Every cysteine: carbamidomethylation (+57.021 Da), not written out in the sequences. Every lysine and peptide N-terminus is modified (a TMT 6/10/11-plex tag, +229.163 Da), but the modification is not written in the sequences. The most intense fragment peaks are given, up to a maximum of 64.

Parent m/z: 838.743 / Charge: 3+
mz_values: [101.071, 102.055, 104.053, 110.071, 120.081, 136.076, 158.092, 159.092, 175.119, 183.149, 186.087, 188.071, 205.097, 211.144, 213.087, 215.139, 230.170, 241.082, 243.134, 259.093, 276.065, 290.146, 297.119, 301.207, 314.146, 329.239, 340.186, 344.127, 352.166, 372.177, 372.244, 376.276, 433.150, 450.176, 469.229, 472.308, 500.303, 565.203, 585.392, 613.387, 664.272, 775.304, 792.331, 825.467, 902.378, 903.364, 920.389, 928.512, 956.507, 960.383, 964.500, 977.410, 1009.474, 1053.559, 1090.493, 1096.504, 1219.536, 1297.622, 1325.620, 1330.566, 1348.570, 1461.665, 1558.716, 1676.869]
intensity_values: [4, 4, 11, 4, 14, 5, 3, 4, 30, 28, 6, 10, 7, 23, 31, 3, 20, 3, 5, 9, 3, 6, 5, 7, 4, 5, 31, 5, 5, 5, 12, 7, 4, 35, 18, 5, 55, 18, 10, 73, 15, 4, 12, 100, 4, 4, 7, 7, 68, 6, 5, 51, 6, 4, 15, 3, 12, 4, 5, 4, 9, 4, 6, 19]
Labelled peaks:
ion	m/z
y1	175.12
y2	290.15
y3	450.18
y4	565.20
y5	664.27
y6	792.33
y7	920.39
y8	977.41
y9	1090.49
y10	1219.54
y11	1348.57
y12	1461.67
y13	1558.72
b1	301.21
b2	372.24
b3	500.30
b4	613.39
b6	825.47
b7	956.51
b8	1053.56
y1-17	158.09
y3-17	433.15
y6-17	775.30
y7-18	902.38
y7-17	903.36
y8-17	960.38
y11-18	1330.57
a3	472.31
a4	585.39
a7	928.51
internal-LP-28	183.15
internal-GQ	186.09
internal-LP	211.14
internal-PD	213.09
internal-LE-28	215.14
internal-EE-18	241.08
internal-LE	243.13
internal-EE	259.09
internal-DC	276.07
internal-GQQ	314.15
internal-PLE	340.19
internal-PDM	344.13
internal-LEE	372.18
internal-PLEE	469.23
imm Q	101.07
imm E	102.06
imm M	104.05
whole tag	230.17
Proposed peptide: AAQLPDMPLEELGQQVDCDR, 99%
Mods: only the fixed ones | Intensity explained: 88% | Backbone bonds with an ion: 18 of 19 | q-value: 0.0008 | From protein: Mucin-5B (MUC5B, Q9HC84) | Residues: 1382-1401 | Species: Homo sapiens | Measured neutral mass: 2513.207 Da | Residues whose order the peaks leave open: P5-D6

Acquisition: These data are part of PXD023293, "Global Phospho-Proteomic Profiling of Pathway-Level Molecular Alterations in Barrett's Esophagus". Sample origin: Homo sapiens. Conditions of this sample: material: esophageal biopsy; multiplexed: Barrett's esophagus, paired adjacent normal and non-Barrett's control biopsies. The sample was digested using trypsin. Source instrument: Q Exactive HF-X. The software merged each recognised isotope cluster into one peak at charge 1.